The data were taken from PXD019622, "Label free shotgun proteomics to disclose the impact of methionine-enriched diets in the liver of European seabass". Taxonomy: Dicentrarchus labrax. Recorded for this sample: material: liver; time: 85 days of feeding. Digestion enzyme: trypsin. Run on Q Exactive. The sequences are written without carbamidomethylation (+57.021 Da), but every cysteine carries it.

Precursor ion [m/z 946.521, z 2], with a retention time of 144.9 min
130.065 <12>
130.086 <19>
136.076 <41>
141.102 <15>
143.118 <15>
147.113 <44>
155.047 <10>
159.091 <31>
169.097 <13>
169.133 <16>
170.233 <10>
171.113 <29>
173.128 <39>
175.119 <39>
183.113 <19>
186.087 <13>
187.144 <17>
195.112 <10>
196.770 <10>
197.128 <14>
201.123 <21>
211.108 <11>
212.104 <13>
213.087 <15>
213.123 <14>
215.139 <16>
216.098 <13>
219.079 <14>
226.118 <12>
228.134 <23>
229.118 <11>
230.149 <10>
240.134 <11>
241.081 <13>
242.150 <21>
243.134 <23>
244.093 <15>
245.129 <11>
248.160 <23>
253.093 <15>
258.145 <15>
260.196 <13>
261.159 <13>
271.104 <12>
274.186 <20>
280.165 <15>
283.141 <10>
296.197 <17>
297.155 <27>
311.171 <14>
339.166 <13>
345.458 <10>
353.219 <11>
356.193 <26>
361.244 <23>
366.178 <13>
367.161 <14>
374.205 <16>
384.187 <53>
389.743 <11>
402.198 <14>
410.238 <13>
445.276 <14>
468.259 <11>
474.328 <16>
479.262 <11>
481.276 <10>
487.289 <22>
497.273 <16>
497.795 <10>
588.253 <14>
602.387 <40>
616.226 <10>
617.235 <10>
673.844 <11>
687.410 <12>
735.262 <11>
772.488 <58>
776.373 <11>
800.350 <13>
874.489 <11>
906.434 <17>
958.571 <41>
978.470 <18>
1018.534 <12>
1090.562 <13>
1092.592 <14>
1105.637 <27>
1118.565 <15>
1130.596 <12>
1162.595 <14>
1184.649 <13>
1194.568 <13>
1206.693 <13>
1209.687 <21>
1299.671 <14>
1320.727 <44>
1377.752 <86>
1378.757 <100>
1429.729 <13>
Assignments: y1 147.113, y2 248.160, y3 361.244, y4 474.328, y6 602.387, y8 772.488, y9 958.571, y10 1105.637, y11 1206.693, y13 1320.727, y14 1377.752, b2 171.113, b3 228.134, b5 402.198, y1-NH3 130.086, y2-H2O 230.149, b4-H2O 297.155, b5-H2O 384.187, b6-H2O 497.273, a2 143.118, a5 374.205, internal GGT 216.098, internal SIG-H2O 240.134, internal LGA 242.150, internal SIG 258.145, Imm-W 159.091, y14 isotope 1378.757
Plausible peptides:
- IGGSSIGGGTFWGLGALLTK [confident]
Molecular formula: C87H138N22O25
Theoretical neutral mass: 1891.0203 Da
Explained intensity: 43%
Bonds covered: 14 of 19
Protein's organism: Dicentrarchus labrax
Precursor neutral mass: 1891.027 Da
Order taken from the database: I1-G2, G13-L14, G15-A16